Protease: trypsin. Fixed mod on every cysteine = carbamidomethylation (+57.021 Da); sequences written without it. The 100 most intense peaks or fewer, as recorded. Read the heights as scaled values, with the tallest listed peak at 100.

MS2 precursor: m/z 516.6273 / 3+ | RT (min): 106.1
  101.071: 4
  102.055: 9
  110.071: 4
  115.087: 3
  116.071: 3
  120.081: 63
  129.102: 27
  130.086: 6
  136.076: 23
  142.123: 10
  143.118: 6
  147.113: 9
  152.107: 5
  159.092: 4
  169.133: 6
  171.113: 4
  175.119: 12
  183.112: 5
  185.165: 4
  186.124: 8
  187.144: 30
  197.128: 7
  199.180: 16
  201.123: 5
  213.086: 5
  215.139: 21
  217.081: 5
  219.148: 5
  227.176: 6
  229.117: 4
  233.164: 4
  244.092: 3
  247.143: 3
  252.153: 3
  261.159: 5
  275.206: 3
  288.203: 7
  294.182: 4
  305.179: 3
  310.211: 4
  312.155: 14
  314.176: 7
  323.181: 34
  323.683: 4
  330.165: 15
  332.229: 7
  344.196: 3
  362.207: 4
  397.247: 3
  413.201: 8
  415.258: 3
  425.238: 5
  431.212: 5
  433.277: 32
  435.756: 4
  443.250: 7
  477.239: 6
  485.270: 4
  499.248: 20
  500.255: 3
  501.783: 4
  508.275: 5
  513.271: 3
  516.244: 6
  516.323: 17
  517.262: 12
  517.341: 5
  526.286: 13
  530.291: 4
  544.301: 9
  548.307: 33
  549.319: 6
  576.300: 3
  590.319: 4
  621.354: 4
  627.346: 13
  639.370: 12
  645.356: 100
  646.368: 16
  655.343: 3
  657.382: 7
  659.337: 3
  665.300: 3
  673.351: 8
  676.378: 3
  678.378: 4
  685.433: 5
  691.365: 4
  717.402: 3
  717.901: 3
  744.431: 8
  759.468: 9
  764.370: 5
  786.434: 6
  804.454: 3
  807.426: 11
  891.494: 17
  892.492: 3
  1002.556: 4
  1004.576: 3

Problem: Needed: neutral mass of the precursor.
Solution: That works out to 1546.860 Da: (m/z − 1.00728) × 3.

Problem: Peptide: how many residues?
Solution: Its length is 14 residues.

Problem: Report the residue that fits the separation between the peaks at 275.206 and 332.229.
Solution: Observed 57.023, residue mass 57.021, matched to glycine (G).

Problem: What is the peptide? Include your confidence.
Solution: LTLDTIFVPN[+0.9840]TGKK 98%

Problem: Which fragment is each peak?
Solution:
y1	147.113
y2	275.206
y3	332.229
y4	433.277
y5	548.307
y6	645.356
y6(2+)	323.181
y7	744.431
y8	891.494
y9	1004.576
b2	215.139
b4	443.250
b5	544.301
b6	657.382
b7	804.454
y1-18	129.102
y1-17	130.086
y5-18	530.291
y6-18	627.346
y6-18(2+)	314.176
b2-18	197.128
b3-18	310.211
b4-18	425.238
b5-18	526.286
b6-18	639.370
b7-18	786.434
a2	187.144
a4	415.258
int(GK)	186.124
int(LD-28)	201.123
int(PN[+0.9840])	213.086
int(DT)	217.081
int(FV-28)	219.148
int(LD)	229.117
int(IF-28)	233.164
int(FV)	247.143
int(IF)	261.159
int(VPN[+0.9840])	312.155
int(TLD)	330.165
int(FVP)	344.196
int(TIF)	362.207
int(VPN[+0.9840]T)	413.201
int(TLDT)	431.212
int(PN[+0.9840]TGK)	499.248
imm F	120.081
y6(2+) isotope	323.683
int(PN[+0.9840]TGK) isotope	500.255
y8 isotope	892.492

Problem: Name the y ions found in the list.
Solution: y1, y2, y3, y4, y5, y6, y7, y8 and y9.

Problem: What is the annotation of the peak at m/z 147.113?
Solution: The ion y1 accounts for m/z 147.113: the last residue (K), charge 1+.

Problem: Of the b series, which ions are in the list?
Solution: b2, b4, b5, b6 and b7.